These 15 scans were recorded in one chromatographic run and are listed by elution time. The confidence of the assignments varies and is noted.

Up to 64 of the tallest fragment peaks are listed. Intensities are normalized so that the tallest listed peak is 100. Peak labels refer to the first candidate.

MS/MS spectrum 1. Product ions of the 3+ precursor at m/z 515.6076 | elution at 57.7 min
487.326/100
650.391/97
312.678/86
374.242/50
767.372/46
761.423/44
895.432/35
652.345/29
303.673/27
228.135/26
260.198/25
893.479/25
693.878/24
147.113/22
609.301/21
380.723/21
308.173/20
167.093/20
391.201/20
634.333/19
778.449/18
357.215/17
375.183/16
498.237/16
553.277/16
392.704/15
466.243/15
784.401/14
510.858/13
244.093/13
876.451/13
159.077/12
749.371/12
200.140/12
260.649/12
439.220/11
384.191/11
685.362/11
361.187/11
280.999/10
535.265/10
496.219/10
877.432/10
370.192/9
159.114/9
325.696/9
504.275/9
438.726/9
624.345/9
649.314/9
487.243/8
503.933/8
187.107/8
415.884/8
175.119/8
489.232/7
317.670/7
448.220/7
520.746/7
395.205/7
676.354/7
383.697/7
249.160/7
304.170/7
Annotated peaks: 147.113 -> y1, 159.077 -> b2, 159.114 -> int SV-CO, 187.107 -> int SV, 200.140 -> int LN-CO, 228.135 -> int LN, 244.093 -> int DQ, 260.198 -> y2, 308.173 -> int LH[+57.0215], 317.670 -> b6-H2O++, 325.696 -> y5++, 357.215 -> y3-NH3, 374.242 -> y3, 375.183 -> b7-H2O++, 384.191 -> b7++, 391.201 -> int YLN, 395.205 -> int LH[+57.0215]S, 438.726 -> y7-NH3++, 448.220 -> b8++, 466.243 -> b4, 487.326 -> y4, 496.219 -> int H[+57.0215]SVD, 520.746 -> b9-H2O++, 535.265 -> b5-H2O, 553.277 -> b5, 624.345 -> a6, 634.333 -> b6-H2O, 650.391 -> y5, 652.345 -> b6, 685.362 -> y11-NH3++, 693.878 -> y11++, 761.423 -> y6-NH3, 767.372 -> b7, 778.449 -> y6, 876.451 -> y7-NH3, 893.479 -> y7, 895.432 -> b8
Proposed peptides:
* GTLH[+57.0215]SVDQYLNIK: 70%
Measured neutral mass: 1543.801 Da

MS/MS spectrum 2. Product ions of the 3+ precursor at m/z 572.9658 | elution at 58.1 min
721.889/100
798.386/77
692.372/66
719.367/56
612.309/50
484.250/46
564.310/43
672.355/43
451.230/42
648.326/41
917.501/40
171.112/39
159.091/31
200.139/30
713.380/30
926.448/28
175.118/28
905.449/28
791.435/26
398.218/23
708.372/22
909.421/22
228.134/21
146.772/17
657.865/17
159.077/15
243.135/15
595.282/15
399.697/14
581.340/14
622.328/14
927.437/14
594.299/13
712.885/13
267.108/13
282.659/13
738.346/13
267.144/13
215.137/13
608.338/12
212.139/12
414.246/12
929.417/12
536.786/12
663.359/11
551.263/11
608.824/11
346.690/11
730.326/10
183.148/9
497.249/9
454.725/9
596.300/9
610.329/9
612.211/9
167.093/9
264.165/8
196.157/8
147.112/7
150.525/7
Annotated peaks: 159.091 -> W immonium, 175.118 -> y1, 200.139 -> int QV-CO, 215.137 -> int EI-CO, 228.134 -> int QV, 243.135 -> int EI, 267.108 -> b2, 282.659 -> b5++, 346.690 -> b6++, 399.697 -> y6++, 451.230 -> b4, 454.725 -> y7-H2O++, 484.250 -> y4, 564.310 -> b5, 594.299 -> y5-H2O, 595.282 -> y5-NH3, 612.309 -> y5, 692.372 -> b6, 791.435 -> b7, 798.386 -> y6, 909.421 -> y7-NH3, 926.448 -> y7
Proposed peptides:
* HEIALQVQWQE[-18.0106]TPR: 50%
* HEIALQVQWQET[-18.0106]PR: 40%
Measured neutral mass: 1715.876 Da

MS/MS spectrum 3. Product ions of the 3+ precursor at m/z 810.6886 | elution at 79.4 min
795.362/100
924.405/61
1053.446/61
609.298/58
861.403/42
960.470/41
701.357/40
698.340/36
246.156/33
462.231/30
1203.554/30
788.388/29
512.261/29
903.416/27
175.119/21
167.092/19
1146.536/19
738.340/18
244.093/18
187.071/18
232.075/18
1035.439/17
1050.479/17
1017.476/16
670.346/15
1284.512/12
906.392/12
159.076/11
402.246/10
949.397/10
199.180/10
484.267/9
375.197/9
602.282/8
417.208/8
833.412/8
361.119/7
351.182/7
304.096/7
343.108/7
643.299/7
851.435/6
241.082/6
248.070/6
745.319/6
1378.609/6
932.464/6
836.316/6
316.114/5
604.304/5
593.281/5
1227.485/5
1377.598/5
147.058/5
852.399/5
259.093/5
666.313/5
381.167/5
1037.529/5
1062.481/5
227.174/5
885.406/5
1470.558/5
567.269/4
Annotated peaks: 175.119 -> y1, 199.180 -> a2, 227.174 -> b2, 351.182 -> y6++, 402.246 -> y3, 604.304 -> y5, 701.357 -> y6, 745.319 -> b7-H2O, 788.388 -> y7, 885.406 -> y8-H2O, 903.416 -> y8, 949.397 -> b8, 1050.479 -> y9, 1062.481 -> b9
Proposed peptides:
* LISDC[+57.0215]SSE[+57.0215]IASC[+57.0215]FDSPSDNLR: 65%
Measured neutral mass: 2429.044 Da

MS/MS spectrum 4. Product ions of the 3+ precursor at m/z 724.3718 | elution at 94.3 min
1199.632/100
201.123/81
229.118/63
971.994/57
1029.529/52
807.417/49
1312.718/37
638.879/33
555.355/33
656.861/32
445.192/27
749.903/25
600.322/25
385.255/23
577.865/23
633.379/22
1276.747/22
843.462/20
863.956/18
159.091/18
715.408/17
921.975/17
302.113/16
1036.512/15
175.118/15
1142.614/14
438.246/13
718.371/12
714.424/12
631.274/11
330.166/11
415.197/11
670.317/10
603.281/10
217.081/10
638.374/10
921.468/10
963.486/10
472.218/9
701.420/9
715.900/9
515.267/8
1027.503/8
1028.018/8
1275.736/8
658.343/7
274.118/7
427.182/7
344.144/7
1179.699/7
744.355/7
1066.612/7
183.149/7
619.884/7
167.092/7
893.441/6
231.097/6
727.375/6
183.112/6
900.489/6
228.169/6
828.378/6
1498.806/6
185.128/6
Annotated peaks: 159.091 -> W immonium, 175.118 -> y1, 201.123 -> a2, 217.081 -> int TD, 229.118 -> b2, 231.097 -> int ET, 274.118 -> int DW-CO, 302.113 -> int DW, 330.166 -> b3, 344.144 -> int DID, 385.255 -> y3, 415.197 -> int IDW, 427.182 -> b4-H2O, 445.192 -> b4, 472.218 -> int DWLG, 515.267 -> y8++, 600.322 -> y10++, 656.861 -> y11++, 714.424 -> y6, 718.371 -> p-H2O+++, 749.903 -> y12++, 807.417 -> y13++, 843.462 -> y7, 863.956 -> y14++, 921.468 -> y15++, 921.975 -> y15++ isotope, 963.486 -> y16-NH3++, 971.994 -> y16++, 1027.503 -> y17-H2O++, 1029.529 -> y8, 1036.512 -> y17++, 1142.614 -> y9, 1199.632 -> y10, 1312.718 -> y11, 1498.806 -> y12
Proposed peptides:
* VETDIDWLGIE[+57.0215]ESNKPIR: 45%
* VETDIDWLGIEE[+57.0215]SNKPIR: 25%
Measured neutral mass: 2170.094 Da

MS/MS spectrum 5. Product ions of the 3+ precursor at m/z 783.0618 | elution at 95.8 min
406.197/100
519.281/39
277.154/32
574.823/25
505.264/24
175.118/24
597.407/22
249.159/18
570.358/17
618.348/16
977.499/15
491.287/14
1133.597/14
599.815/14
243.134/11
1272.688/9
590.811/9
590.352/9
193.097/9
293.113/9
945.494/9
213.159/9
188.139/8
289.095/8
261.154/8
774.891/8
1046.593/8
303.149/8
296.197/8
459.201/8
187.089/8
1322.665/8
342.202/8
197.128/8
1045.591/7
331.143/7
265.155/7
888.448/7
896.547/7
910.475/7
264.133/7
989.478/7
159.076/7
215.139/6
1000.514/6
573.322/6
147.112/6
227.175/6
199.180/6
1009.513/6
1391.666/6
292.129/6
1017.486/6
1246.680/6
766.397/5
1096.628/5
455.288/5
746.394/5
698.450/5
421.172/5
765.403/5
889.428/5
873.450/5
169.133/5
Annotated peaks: 147.112 -> y1, 261.154 -> y2, 303.149 -> a2, 331.143 -> b2, 459.201 -> b3, 570.358 -> y5, 698.450 -> y6, 888.448 -> y15++, 889.428 -> b14++, 1000.514 -> y17-NH3++, 1133.597 -> y9, 1246.680 -> y10
Proposed peptides:
* [+57.0215]-LC[+57.0215]QIEDGDIIC[+57.0215]FQKPLVNK: 40%
Measured neutral mass: 2346.164 Da

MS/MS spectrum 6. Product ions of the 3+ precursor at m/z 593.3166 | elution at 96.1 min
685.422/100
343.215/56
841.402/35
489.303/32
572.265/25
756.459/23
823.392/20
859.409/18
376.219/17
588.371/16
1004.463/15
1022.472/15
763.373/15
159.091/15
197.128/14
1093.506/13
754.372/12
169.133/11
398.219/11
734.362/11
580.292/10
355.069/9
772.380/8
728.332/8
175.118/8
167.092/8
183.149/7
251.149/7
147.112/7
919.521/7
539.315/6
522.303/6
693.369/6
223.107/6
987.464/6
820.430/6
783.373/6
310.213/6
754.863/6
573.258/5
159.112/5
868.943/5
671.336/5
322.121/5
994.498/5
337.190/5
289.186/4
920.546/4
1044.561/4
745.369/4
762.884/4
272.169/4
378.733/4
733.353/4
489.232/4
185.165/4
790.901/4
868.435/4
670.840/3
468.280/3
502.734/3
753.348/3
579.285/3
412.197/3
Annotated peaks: none
Proposed peptides: no confident match
Measured neutral mass: 1776.928 Da

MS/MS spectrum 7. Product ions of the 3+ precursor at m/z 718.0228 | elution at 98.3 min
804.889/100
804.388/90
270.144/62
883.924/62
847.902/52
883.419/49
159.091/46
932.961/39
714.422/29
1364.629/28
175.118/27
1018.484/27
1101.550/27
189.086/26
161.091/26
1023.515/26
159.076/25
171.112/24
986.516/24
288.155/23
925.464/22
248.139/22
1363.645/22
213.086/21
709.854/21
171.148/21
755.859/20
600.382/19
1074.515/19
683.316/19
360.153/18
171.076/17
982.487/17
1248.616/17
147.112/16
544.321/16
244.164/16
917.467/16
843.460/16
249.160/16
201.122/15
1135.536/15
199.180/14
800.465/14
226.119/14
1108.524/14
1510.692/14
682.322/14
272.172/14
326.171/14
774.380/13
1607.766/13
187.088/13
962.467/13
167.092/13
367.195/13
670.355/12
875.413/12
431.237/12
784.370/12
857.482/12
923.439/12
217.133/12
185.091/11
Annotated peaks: 147.112 -> y1, 159.076 -> int AS, 161.091 -> a2, 171.076 -> b2-H2O, 171.112 -> int VA, 185.091 -> int SP, 189.086 -> b2, 201.122 -> int SL, 244.164 -> y2, 270.144 -> b3-H2O, 288.155 -> b3, 360.153 -> int PFD, 600.382 -> y5, 682.322 -> y11++, 755.859 -> y12++, 804.388 -> y13++, 804.889 -> y13++ isotope, 847.902 -> y14++, 857.482 -> y7, 883.419 -> y15++, 883.924 -> y15++ isotope, 932.961 -> y16++, 982.487 -> y17++, 986.516 -> y8, 1101.550 -> y9, 1248.616 -> y10, 1363.645 -> y11, 1607.766 -> y13
Proposed peptides:
* TSVVASPFDFDEAE[+57.0215]SLRPK: 55%
* TSVVASPFDFDE[+57.0215]AESLRPK: 15%
Measured neutral mass: 2151.047 Da

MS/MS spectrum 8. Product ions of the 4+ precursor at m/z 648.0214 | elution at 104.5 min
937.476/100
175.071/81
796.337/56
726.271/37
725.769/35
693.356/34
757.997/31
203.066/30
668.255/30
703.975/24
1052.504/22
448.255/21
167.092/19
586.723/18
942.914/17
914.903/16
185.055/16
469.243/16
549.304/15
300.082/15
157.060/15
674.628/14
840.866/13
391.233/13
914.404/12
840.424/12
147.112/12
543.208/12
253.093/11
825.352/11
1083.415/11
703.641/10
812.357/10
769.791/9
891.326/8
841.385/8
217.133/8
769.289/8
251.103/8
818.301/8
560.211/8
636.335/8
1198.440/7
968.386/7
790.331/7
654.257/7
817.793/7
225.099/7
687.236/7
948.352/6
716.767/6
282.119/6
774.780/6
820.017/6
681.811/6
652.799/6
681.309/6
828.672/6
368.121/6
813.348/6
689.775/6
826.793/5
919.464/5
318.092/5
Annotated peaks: 147.112 -> y1, 175.071 -> a2, 185.055 -> b2-H2O, 203.066 -> b2, 225.099 -> int SH, 251.103 -> int YS, 282.119 -> int SHG, 300.082 -> b3-H2O, 318.092 -> b3, 391.233 -> y3, 448.255 -> y4, 469.243 -> y9++, 549.304 -> y5, 636.335 -> y6, 674.628 -> y18+++, 681.309 -> y12++, 681.811 -> y12++ isotope, 687.236 -> b6-H2O, 693.356 -> y7, 703.641 -> y19+++, 703.975 -> y19+++ isotope, 757.997 -> y20+++, 769.289 -> b13++, 769.791 -> b13++ isotope, 796.337 -> y21+++, 812.357 -> y14++, 817.793 -> b14-H2O++, 818.301 -> b14-H2O++ isotope, 825.352 -> y22+++, 826.793 -> b14++, 840.424 -> y8, 840.866 -> y15++, 891.326 -> b8-H2O, 914.404 -> y16++, 914.903 -> y16++ isotope, 919.464 -> y9-H2O, 937.476 -> y9, 942.914 -> y17++, 948.352 -> b9-H2O, 1052.504 -> y10
Proposed peptides:
* DSDYSHGFGFDDH[+57.0215]DPFGSTGPFK: 60%
* DSDYSHGFGFDD[+57.0215]HDPFGSTGPFK: 5%
* DSDYSHGFGFD[+57.0215]DHDPFGSTGPFK: 5%
Measured neutral mass: 2588.056 Da

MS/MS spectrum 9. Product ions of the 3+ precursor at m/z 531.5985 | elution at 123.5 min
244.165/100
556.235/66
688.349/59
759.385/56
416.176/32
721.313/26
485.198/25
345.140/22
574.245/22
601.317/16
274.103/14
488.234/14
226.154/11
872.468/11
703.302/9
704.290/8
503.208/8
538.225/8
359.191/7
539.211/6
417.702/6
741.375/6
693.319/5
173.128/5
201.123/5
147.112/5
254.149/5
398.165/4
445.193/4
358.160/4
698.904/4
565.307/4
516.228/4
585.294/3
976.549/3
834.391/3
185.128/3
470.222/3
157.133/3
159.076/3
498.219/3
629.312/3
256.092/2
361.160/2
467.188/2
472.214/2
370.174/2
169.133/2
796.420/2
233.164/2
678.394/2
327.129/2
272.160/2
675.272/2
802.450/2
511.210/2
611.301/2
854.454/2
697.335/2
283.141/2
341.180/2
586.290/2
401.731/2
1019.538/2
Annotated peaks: 147.112 -> y1, 157.133 -> int LA-CO, 159.076 -> b1, 173.128 -> int SL-CO, 185.128 -> int LA, 201.123 -> int SL, 226.154 -> y2-H2O, 244.165 -> y2, 254.149 -> int LAS-H2O, 256.092 -> b2-H2O, 272.160 -> int LAS, 274.103 -> b2, 327.129 -> b3-H2O, 341.180 -> y3-H2O, 345.140 -> b3, 358.160 -> int LED, 359.191 -> y3, 398.165 -> b4-H2O, 416.176 -> b4, 445.193 -> int SLED, 470.222 -> y4-H2O, 485.198 -> b5-H2O, 488.234 -> y4, 503.208 -> b5, 556.235 -> b6-H2O, 574.245 -> b6, 601.317 -> y5, 688.349 -> y6, 693.319 -> a7, 703.302 -> b7-H2O, 721.313 -> b7, 741.375 -> y7-H2O, 759.385 -> y7, 834.391 -> b8, 854.454 -> y8-H2O, 872.468 -> y8, 1019.538 -> y9
Proposed peptides:
* [+57.0215]-TDAASAFLASLEDPK: 80%
* TD[+57.0215]AASAFLASLEDPK: 5%
Measured neutral mass: 1591.774 Da

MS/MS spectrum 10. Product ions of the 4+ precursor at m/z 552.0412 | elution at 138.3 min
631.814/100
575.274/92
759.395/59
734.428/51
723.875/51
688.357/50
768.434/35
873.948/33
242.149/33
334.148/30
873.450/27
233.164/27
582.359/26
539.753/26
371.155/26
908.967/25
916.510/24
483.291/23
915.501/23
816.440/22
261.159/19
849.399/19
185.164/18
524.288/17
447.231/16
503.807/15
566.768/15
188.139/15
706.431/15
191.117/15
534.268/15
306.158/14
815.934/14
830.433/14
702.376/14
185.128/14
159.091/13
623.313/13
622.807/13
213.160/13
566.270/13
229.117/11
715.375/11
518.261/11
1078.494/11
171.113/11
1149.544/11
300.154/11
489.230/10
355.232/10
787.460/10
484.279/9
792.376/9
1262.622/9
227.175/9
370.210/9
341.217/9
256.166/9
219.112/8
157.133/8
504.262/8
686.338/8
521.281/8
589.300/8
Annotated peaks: 157.133 -> int AL-CO, 185.128 -> int AL, 219.112 -> y5+++, 227.175 -> int LL, 229.117 -> int DL, 233.164 -> int LF-CO, 242.149 -> b3, 256.166 -> int LAA, 261.159 -> int LF, 300.154 -> int ADL, 489.230 -> y8++, 539.753 -> y9++, 566.270 -> y10-H2O++, 566.768 -> y10-NH3++, 575.274 -> b6, 622.807 -> y11-H2O++, 623.313 -> y11-NH3++, 631.814 -> y11++, 688.357 -> b7, 715.375 -> y13-NH3++, 723.875 -> y13++, 759.395 -> b8, 792.376 -> y6, 815.934 -> y15++, 816.440 -> y15++ isotope, 830.433 -> b9, 849.399 -> y7, 873.450 -> y16++, 873.948 -> y16++ isotope, 908.967 -> y17++, 1078.494 -> y9, 1149.544 -> y10, 1262.622 -> y11
Proposed peptides:
* GALFADLAALLATQGHH[+57.0215]DQAK: 25%
* GALFADLAALLATQGH[+57.0215]HDQAK: 25%
* GALFADLAALLATQGHHD[+57.0215]QAK: 20%
Measured neutral mass: 2204.136 Da

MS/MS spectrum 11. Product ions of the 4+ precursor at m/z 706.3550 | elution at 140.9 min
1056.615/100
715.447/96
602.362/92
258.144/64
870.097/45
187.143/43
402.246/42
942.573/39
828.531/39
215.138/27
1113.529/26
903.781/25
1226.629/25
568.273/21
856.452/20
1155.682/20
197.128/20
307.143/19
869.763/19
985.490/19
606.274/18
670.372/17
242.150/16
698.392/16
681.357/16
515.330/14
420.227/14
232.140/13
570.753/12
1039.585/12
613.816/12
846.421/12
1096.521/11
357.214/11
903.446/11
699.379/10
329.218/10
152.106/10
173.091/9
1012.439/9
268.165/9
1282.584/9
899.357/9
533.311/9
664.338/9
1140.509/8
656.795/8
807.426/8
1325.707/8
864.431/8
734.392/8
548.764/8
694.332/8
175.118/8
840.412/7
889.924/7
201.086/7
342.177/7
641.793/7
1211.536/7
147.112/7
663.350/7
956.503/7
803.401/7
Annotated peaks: 147.112 -> y1, 187.143 -> a2, 197.128 -> b2-H2O, 215.138 -> b2, 242.150 -> int AAV, 268.165 -> b3-H2O, 307.143 -> y2, 420.227 -> y3, 533.311 -> y4, 548.764 -> y8-NH3++, 613.816 -> y9++, 663.350 -> y10++, 670.372 -> y5, 734.392 -> y12++, 846.421 -> b16-NH3++, 856.452 -> y6, 869.763 -> y22+++, 870.097 -> y22+++ isotope, 903.446 -> y23+++, 903.781 -> y23+++ isotope, 985.490 -> y7, 1096.521 -> y8-NH3, 1113.529 -> y8, 1226.629 -> y9, 1325.707 -> y10
Proposed peptides:
* LTAEETEHMALQAAVLQEWHILC[+57.0215]K with an M+1 precursor: 75%
* LTAEETEHMALQ[+0.9840]AAVLQEWHILC[+57.0215]K: 15%
Measured neutral mass: 2821.391 Da (M+1 peak)

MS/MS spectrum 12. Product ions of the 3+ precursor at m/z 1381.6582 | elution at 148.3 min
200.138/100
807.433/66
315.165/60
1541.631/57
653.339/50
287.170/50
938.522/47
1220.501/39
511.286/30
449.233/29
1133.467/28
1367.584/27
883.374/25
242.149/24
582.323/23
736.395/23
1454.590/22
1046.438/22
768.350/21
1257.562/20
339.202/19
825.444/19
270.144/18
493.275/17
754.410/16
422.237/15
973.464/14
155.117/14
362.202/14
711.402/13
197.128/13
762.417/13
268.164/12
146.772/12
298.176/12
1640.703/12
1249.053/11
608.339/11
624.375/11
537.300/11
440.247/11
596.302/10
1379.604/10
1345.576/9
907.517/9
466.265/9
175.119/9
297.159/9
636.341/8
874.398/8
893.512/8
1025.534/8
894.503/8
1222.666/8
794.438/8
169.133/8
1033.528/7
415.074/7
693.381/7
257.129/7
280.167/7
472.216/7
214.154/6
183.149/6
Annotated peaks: 242.149 -> int VAA, 268.164 -> int PVA, 280.167 -> int ISP-H2O, 298.176 -> int ISP, 315.165 -> int AATA, 339.202 -> int PVAA, 362.202 -> y3, 440.247 -> int PVAAT, 449.233 -> y4, 511.286 -> int PVAATA, 596.302 -> y5, 624.375 -> b6, 768.350 -> y7, 883.374 -> y8, 1046.438 -> y9, 1133.467 -> y10, 1220.501 -> y11, 1454.590 -> y13, 1541.631 -> y14, 1640.703 -> y15
Proposed peptides:
* RISPVAATAISTIQSMPLSGFGN[+0.9840]SNVSSFSSYDDGFSSQK with an M+1 precursor: 30%
* RISPVAATAISTIQSMPLSGFGNSN[+0.9840]VSSFSSYDDGFSSQK with an M+1 precursor: 25%
* RISPVAATAISTIQ[+0.9840]SMPLSGFGNSNVSSFSSYDDGFSSQK with an M+1 precursor: 25%
* RISPVAATAISTIQSMPLSGFGNSNVSSFSSYDDGFSSQK with an M+2 precursor: 10%
Measured neutral mass: 4141.953 Da (M+1 peak)

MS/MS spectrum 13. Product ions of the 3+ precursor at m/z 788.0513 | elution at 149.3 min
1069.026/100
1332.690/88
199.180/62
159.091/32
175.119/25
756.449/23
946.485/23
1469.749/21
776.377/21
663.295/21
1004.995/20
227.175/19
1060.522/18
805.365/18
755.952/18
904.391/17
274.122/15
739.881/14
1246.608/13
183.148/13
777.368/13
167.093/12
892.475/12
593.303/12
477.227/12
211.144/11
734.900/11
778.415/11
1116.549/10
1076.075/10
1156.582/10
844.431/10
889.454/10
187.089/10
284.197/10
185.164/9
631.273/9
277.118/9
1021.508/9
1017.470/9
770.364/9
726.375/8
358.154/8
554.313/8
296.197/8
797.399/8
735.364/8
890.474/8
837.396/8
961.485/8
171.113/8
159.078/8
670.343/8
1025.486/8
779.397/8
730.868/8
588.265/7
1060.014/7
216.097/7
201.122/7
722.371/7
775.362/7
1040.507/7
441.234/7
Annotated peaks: 159.091 -> W immonium, 274.122 -> b2, 284.197 -> int GLL, 477.227 -> y4, 663.295 -> y5, 775.362 -> b6, 776.377 -> y6, 889.454 -> y7, 904.391 -> b7, 946.485 -> y8, 1017.470 -> b8, 1060.522 -> y9, 1116.549 -> b9, 1246.608 -> y10
Proposed peptides:
* IC[+57.0215]LC[+57.0215]LDEIVWNGLLE[+57.0215]NTDK: 70%
Measured neutral mass: 2361.132 Da

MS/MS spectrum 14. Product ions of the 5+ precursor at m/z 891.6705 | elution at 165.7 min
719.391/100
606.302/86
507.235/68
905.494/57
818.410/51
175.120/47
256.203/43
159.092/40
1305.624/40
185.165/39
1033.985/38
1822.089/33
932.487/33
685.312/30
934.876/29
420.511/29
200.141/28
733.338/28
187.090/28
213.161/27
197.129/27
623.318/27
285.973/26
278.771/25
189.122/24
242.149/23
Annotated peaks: 175.120 -> y1, 185.165 -> a2, 213.161 -> b2, 507.235 -> y4, 606.302 -> y5, 719.391 -> y6, 905.494 -> y8
Proposed peptides:
* LVNSIYILGVTVADHDNSINVFEC[+57.0215]IHIVNQAVSVIVTAC[+57.0215]R with an M+1 precursor: 50%
Measured neutral mass: 4453.316 Da (M+1 peak)

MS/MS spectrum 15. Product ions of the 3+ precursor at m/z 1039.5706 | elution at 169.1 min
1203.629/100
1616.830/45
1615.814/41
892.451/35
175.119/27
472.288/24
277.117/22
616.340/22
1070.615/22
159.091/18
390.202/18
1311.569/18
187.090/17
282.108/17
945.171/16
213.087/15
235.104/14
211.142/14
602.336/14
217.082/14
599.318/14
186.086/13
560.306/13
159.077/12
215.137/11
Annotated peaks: 175.119 -> y1, 186.086 -> int AN, 211.142 -> int LP, 213.087 -> int PD, 215.137 -> int TL, 277.117 -> b2, 390.202 -> b3, 472.288 -> y4, 560.306 -> b5, 599.318 -> y6-NH3, 616.340 -> y6, 892.451 -> y8, 1070.615 -> b10, 1203.629 -> y11, 1615.814 -> y15, 1616.830 -> y15 isotope
Proposed peptides:
* FELLGIIANVFIVAPDSLPTLFEGSPSIR with an M+1 precursor: 45%
* FELLGIIAN[+0.9840]VFIVAPDSLPTLFEGSPSIR: 45%
Measured neutral mass: 3115.690 Da (M+1 peak)

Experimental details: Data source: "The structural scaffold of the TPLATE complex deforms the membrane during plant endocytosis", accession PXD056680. The specimen is from Arabidopsis thaliana. The study determines the structure and flexibility of the plant TPLATE endocytic complex by integrative structural approaches including crosslinking mass spectrometry. Protease used: trypsin.